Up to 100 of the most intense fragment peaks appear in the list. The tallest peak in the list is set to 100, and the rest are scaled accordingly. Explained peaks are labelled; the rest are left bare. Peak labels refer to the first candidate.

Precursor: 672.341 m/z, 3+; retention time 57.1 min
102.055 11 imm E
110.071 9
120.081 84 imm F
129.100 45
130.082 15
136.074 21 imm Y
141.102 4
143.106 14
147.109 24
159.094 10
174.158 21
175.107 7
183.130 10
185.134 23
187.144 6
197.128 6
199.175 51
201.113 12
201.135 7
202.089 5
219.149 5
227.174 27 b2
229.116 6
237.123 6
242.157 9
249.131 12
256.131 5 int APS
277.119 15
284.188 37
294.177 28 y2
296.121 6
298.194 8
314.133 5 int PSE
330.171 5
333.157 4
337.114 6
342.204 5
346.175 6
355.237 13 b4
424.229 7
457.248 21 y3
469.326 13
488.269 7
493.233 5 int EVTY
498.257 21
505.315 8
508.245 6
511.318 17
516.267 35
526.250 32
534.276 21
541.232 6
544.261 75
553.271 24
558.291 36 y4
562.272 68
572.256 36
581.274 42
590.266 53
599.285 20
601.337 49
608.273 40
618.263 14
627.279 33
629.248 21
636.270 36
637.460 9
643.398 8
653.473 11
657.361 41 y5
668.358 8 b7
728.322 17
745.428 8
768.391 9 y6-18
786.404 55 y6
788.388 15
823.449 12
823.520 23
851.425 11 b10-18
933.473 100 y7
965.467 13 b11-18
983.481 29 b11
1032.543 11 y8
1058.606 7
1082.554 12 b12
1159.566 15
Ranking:
1. LLGAPSEGGSNVFEVTYFK (prob. 0.99)
PTMs: none; Formula: C93H139N21O29; Theoretical neutral mass: 2014.0048 Da; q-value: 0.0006; Residues the ladder does not order: G3-A4, P5-E7, G8-N11, F18-K19

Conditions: The protease used was trypsin.